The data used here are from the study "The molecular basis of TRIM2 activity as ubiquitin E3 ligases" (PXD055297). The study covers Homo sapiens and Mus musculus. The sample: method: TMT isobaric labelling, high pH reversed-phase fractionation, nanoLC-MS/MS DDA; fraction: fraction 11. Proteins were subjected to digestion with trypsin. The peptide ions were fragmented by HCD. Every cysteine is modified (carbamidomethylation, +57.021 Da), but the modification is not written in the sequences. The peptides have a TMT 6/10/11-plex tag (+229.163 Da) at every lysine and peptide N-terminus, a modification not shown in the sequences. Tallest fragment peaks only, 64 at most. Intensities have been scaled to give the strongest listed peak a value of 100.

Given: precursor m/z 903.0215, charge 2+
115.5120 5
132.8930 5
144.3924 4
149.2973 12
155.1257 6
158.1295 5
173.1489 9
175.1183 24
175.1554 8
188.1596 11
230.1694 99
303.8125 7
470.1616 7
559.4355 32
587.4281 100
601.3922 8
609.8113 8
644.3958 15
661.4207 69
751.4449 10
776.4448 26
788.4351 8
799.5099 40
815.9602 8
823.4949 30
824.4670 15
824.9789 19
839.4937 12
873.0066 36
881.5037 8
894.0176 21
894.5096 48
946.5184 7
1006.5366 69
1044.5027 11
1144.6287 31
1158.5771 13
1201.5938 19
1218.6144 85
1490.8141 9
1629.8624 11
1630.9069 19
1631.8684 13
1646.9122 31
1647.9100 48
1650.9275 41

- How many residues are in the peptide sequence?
  It contains 9 residues.

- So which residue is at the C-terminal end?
  R = arginine.

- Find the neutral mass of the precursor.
  It is 1804.028 Da, since (m/z − 1.00728) × 2 gives that value.

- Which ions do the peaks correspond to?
  175.1183,y1 +R
661.4207,y3 +KE
776.4448,y4 +D
1006.5366,y6 +TE
1218.6144,y8 +PD
609.8113,y8^2+
587.4281,b1 +K
799.5099,b3 +PD
1144.6287,b6 +TED
751.4449,b7^2+ +K
1630.9069,b8 +E
815.9602,b8^2+
644.3958,y3-NH3
1201.5938,y8-NH3
559.4355,a1
894.0176,precursor-H2O^2+
894.5096,precursor-NH3^2+
230.1694,intact tag

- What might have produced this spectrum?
  KPDTEDKER (high, 98%)

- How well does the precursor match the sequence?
  Using the theoretical m/z of 903.0222, one obtains an error of -0.8 ppm.

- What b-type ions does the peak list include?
  b1, b3, b6, b7 and b8.